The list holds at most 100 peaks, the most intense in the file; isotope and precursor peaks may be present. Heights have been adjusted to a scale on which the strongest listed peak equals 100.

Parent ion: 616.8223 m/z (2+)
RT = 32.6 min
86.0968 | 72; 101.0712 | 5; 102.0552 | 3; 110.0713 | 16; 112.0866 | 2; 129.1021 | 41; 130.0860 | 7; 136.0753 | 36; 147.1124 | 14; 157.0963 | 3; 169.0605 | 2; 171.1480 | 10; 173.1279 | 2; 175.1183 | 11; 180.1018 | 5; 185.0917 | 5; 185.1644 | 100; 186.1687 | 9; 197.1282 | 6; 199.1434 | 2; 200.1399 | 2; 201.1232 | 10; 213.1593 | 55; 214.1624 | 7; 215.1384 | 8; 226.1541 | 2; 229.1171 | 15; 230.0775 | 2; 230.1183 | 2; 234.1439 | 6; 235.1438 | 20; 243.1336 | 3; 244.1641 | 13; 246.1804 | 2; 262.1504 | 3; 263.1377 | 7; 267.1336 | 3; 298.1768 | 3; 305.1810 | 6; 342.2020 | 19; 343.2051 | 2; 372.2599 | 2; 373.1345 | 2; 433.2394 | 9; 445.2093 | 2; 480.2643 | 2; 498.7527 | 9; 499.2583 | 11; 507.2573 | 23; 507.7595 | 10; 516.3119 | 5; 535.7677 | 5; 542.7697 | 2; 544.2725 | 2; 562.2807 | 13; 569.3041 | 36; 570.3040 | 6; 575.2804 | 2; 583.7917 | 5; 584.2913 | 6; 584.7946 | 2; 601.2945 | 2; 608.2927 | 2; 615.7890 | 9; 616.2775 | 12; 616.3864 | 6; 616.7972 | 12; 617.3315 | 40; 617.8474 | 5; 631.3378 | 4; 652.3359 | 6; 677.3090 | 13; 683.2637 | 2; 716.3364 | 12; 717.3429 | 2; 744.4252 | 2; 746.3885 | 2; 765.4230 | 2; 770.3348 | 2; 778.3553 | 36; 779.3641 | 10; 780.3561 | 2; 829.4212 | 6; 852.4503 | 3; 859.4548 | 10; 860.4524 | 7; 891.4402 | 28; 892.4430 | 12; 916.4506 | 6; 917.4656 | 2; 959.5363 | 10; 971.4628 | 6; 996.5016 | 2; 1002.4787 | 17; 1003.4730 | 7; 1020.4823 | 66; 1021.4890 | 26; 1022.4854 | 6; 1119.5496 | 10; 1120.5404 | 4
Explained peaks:
| m/z | ion |
|---|---|
| 86.0968 | imm L/I |
| 101.0712 | imm Q |
| 102.0552 | imm E |
| 129.1021 | y1-H2O |
| 130.0860 | y1-NH3 |
| 147.1124 | y1 |
| 185.1644 | a2 |
| 186.1687 | a2 M+1 |
| 197.1282 | internal-LT-H2O |
| 201.1232 | internal-VE-CO |
| 213.1593 | b2 |
| 214.1624 | b2 M+1 |
| 215.1384 | internal-LT |
| 229.1171 | internal-VE |
| 230.1183 | internal-VE M+1 |
| 234.1439 | y2 |
| 243.1336 | internal-EL |
| 305.1810 | y3 |
| 342.2020 | b3 |
| 343.2051 | b3 M+1 |
| 373.1345 | internal-DEQ |
| 433.2394 | y4 |
| 544.2725 | y5-H2O |
| 562.2807 | y5 |
| 677.3090 | y6 |
| 778.3553 | y7 |
| 779.3641 | y7 M+1 |
| 891.4402 | y8 |
| 892.4430 | y8 M+1 |
| 1002.4787 | y9-H2O |
| 1020.4823 | y9 |
| 1021.4890 | y9 M+1 |
| 1022.4854 | y9 M+2 |
| 1119.5496 | y10 |
Proposed peptide: IVELTDEQASK
Confidence in the match: confident
Molecular formula: C52H89N13O21
Precursor error: +0.4 ppm
Explained intensity: 58%
Backbone bonds with an ion: 10 of 10
Protein match: Nuclear migration protein nudC (100114153, A0A7M7IMM4)
Species: Nasonia vitripennis
Precursor neutral mass: 1231.630 Da
Residues whose order the peaks leave open: none

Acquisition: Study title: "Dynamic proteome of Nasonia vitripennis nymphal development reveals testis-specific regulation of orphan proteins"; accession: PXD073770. Species: Nasonia vitripennis. Peptides were generated by digestion with trypsin. The experiment used Q Exactive HF as its mass spectrometer.